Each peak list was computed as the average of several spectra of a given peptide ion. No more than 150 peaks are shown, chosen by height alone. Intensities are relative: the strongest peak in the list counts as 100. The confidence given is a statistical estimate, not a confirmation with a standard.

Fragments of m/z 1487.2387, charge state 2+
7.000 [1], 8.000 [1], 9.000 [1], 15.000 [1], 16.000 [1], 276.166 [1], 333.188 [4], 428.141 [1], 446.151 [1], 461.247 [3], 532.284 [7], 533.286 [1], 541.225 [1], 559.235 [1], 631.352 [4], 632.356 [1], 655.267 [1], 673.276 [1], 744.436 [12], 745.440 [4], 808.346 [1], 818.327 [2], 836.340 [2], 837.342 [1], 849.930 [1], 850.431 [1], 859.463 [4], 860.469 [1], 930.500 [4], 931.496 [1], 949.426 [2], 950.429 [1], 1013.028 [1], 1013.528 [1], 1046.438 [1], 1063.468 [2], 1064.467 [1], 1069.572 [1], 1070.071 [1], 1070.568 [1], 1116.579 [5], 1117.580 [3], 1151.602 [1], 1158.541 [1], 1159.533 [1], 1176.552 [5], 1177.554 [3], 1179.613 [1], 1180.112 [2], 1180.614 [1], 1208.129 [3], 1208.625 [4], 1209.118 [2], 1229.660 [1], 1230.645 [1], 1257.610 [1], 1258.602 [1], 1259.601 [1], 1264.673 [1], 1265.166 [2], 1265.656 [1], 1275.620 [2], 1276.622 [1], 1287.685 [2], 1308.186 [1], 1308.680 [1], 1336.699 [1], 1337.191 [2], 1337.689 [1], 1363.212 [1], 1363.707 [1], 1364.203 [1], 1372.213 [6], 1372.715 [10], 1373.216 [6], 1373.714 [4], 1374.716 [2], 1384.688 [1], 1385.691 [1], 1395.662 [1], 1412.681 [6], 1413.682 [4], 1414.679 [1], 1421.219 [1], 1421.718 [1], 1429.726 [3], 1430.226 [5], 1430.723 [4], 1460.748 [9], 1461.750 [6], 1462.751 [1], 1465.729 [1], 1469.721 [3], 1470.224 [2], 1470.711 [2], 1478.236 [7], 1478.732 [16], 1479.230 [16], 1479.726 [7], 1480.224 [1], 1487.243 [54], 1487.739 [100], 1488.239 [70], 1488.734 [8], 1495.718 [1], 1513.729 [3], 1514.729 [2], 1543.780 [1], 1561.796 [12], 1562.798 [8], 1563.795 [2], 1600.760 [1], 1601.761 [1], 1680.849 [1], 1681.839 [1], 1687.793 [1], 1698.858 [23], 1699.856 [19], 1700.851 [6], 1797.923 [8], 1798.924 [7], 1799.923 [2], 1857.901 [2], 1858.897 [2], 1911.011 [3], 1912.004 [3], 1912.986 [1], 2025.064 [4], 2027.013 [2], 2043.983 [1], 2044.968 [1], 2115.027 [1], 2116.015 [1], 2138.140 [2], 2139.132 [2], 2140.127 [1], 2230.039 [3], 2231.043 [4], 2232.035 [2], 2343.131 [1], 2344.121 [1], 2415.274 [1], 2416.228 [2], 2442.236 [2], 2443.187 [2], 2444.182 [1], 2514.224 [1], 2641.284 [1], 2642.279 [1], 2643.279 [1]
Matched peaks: y2 +TR at 276.166, y3 +G at 333.188, y4 +Q at 461.247, y5 +A at 532.284, y6 +V at 631.352, y7 +I at 744.436, y8 +D at 859.463, y9 +A at 930.500, y10 +W at 1116.579, y11 +L at 1229.660, y14 +SSG at 1460.748, y15 +T at 1561.796, y16 +H at 1698.858, y16²⁺ at 849.930, y17 +V at 1797.923, y18 +L at 1911.011, y19 +N at 2025.064, y19²⁺ at 1013.028, y20 +L at 2138.140, y20²⁺ at 1069.572, y22²⁺ +GY at 1179.613, y23²⁺ +G at 1208.129, y24²⁺ +L at 1264.673, y25²⁺ +S at 1308.186, y26²⁺ +G at 1336.699, y27²⁺ +A at 1372.213, y28²⁺ +D at 1429.726, b5 at 446.151, b6 +L at 559.235, b8 +GG at 673.276, b9 +Y at 836.340, b10 +L at 949.426, b11 +N at 1063.468, b12 +L at 1176.552, b13 +V at 1275.620, b14 +H at 1412.681, b15 +T at 1513.729, b16 +S at 1600.760, b17 +S at 1687.793, b19 +GL at 1857.901, b20 +W at 2043.983, b21 +A at 2115.027, b22 +D at 2230.039, b23 +I at 2343.131, b26 +VAQ at 2641.284, y15-H2O at 1543.780, y16-H2O at 1680.849, y27-H2O²⁺ at 1363.212, y28-NH3²⁺ at 1421.219, b5-H2O at 428.141, b6-H2O at 541.225, b8-H2O at 655.267, b9-H2O at 818.327, b11-NH3 at 1046.438, b12-H2O at 1158.541, b12-NH3 at 1159.533, b13-H2O at 1257.610, b13-NH3 at 1258.602, b14-NH3 at 1395.662, b15-H2O at 1495.718, a9 at 808.346, a14 at 1384.688, prec-H2O²⁺ at 1478.236, prec-NH3²⁺ at 1478.732, prec²⁺ at 1487.243, y5 iso1 at 533.286, y6 iso1 at 632.356, y7 iso1 at 745.440, b9 iso1 at 837.342, y16²⁺ iso1 at 850.431, y8 iso1 at 860.469, y9 iso1 at 931.496, b10 iso1 at 950.429, y19²⁺ iso1 at 1013.528, b11 iso1 at 1064.467, y20²⁺ iso1 at 1070.071, y20²⁺ iso2 at 1070.568, y10 iso1 at 1117.580, b12 iso1 at 1177.554, y22²⁺ iso1 at 1180.112, y22²⁺ iso2 at 1180.614, y23²⁺ iso1 at 1208.625, y23²⁺ iso2 at 1209.118, y11 iso1 at 1230.645, b13-NH3 iso1 at 1259.601, y24²⁺ iso1 at 1265.166, y24²⁺ iso2 at 1265.656, b13 iso1 at 1276.622, y25²⁺ iso1 at 1308.680, y26²⁺ iso1 at 1337.191, y26²⁺ iso2 at 1337.689, y27-H2O²⁺ iso1 at 1363.707, y27-H2O²⁺ iso2 at 1364.203, y27²⁺ iso1 at 1372.715, y27²⁺ iso2 at 1373.216, y27²⁺ iso3 at 1373.714, a14 iso1 at 1385.691, b14 iso1 at 1413.682, b14 iso2 at 1414.679, y28-NH3²⁺ iso1 at 1421.718, y28²⁺ iso1 at 1430.226, y28²⁺ iso2 at 1430.723, y14 iso1 at 1461.750, y14 iso2 at 1462.751, prec-NH3²⁺ iso1 at 1479.230, prec-NH3²⁺ iso2 at 1479.726, prec-NH3²⁺ iso3 at 1480.224, prec²⁺ iso1 at 1487.739, prec²⁺ iso2 at 1488.239, prec²⁺ iso3 at 1488.734, b15 iso1 at 1514.729, y15 iso1 at 1562.798, y15 iso2 at 1563.795, b16 iso1 at 1601.761, y16-H2O iso1 at 1681.839, y16 iso1 at 1699.856, y16 iso2 at 1700.851, y17 iso1 at 1798.924, y17 iso2 at 1799.923, b19 iso1 at 1858.897, y18 iso1 at 1912.004, y18 iso2 at 1912.986, b20 iso1 at 2044.968, b21 iso1 at 2116.015, y20 iso1 at 2139.132, y20 iso2 at 2140.127, b22 iso1 at 2231.043, b22 iso2 at 2232.035, b23 iso1 at 2344.121, b26 iso1 at 2642.279, b26 iso2 at 2643.279
Sequence: DDAGSLGGYLNLVHTSSGLWADIVAQGTR (very strong)
Mods: none; Molecular formula: C129H201N37O44; Theoretical neutral mass: 2972.4628 Da; Backbone bonds with an ion: 27 of 28; Protein: Antigen 43 (flu, P39180); Protein's organism: Escherichia coli

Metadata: Organism: Escherichia coli. The data were collected using HCD fragmentation.